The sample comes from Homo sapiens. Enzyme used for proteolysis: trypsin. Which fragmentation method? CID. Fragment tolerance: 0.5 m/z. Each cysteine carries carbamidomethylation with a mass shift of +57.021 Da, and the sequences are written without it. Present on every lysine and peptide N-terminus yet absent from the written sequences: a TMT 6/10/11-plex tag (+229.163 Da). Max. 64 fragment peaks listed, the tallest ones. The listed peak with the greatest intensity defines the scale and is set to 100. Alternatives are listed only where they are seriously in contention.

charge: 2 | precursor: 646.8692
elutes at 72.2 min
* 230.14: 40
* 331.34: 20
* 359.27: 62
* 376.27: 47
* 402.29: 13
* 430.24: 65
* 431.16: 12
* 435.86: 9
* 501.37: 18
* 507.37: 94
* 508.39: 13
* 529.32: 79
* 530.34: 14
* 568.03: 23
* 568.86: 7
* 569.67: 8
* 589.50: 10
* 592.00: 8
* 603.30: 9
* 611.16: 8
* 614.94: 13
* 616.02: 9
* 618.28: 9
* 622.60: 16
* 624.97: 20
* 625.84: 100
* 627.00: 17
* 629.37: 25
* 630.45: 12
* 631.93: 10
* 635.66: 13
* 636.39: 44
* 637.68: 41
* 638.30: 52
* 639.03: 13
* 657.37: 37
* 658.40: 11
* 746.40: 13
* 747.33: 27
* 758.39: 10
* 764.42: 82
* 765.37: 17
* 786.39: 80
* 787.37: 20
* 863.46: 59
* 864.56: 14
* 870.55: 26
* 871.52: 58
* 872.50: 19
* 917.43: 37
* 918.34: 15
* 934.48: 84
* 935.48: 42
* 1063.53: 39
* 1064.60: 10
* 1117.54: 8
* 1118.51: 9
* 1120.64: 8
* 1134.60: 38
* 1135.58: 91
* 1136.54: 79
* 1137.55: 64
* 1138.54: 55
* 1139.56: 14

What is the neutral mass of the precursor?
That works out to 1291.724 Da: (m/z − 1.00728) × 2.

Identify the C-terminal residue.
Lysine (K)

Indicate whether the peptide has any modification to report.
No modification to report.

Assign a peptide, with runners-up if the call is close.
EAVQEMK (99%)

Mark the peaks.
331.34,a1
359.27,b1
376.27,y1
402.29,a2
430.24,b2
431.16,b2 isotope
501.37,a3
507.37,y2
508.39,y2 isotope
529.32,b3
530.34,b3 isotope
618.28,y3-H2O
629.37,a4
636.39,y3
637.68,prec-H2O++
657.37,b4
658.40,b4 isotope
746.40,y4-H2O
758.39,a5
764.42,y4
765.37,y4 isotope
786.39,b5
787.37,b5 isotope
863.46,y5
864.56,y5 isotope
917.43,b6
918.34,b6 isotope
934.48,y6
935.48,y6 isotope

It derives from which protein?
Syntaxin-10 (STX10, O60499), residues 97 to 103.

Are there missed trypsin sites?
The peptide contains none.